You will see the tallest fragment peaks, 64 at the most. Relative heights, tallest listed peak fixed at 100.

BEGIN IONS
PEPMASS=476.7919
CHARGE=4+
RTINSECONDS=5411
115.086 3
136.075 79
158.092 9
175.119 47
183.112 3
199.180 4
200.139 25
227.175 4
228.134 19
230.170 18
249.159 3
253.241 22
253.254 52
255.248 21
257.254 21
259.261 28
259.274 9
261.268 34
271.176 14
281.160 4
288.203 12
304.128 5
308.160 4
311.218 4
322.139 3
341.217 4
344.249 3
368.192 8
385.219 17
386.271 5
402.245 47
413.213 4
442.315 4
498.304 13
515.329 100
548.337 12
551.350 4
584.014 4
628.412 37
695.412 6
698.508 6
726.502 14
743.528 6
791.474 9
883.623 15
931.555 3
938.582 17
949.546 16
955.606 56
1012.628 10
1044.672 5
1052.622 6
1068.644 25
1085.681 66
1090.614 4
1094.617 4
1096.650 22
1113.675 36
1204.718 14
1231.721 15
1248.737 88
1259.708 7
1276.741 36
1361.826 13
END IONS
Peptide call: (tmt)-RK(tmt)PDGTYIINLR
ID confidence: 99%
PTMs: a TMT 6/10/11-plex tag on the N-terminus and a TMT 6/10/11-plex tag on K2; Formula: C80[13C]8H148N22[15N]2O22; Theoretical neutral mass: 1903.1409 Da; Bonds covered: 10 of 11; Protein match: Small ribosomal subunit protein uS2 (MGAL_10B014739, A0A8B6EKC0); Measured neutral mass: 1903.138 Da; Residues the ladder does not order: P3-D4
Explained peaks: {"136.075": "imm. Y", "158.092": "y1-NH3", "175.119": "y1", "199.180": "int II-CO", "200.139": "int IN-CO", "227.175": "int II", "228.134": "int IN", "230.170": "intact tag", "271.176": "y2-NH3", "288.203": "y2", "304.128": "int GTY-H2O", "322.139": "int GTY", "341.217": "int IIN", "385.219": "y3-NH3", "386.271": "b1", "402.245": "y3", "498.304": "y4-NH3", "515.329": "y4", "548.337": "b6-H2O^2+", "628.412": "y5", "695.412": "b8^2+", "726.502": "b2-NH3", "743.528": "b2", "791.474": "y6", "938.582": "b4-NH3", "949.546": "y8", "955.606": "b4", "1012.628": "b5", "1085.681": "a6", "1096.650": "b6-NH3", "1113.675": "b6", "1248.737": "a7", "1259.708": "b7-NH3", "1276.741": "b7"}

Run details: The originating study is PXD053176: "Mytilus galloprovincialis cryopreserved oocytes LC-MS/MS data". Species: Mytilus galloprovincialis. Conditions of this sample: material: oocytes; multiplexed conditions: seawater control, DMSO 1.5 M, ethylene glycol 1.5 M, each cryoprotectant with flash freezing or monitored slow freezing; fraction: 7. Digested with trypsin. Note that the instrument was LTQ Orbitrap Elite.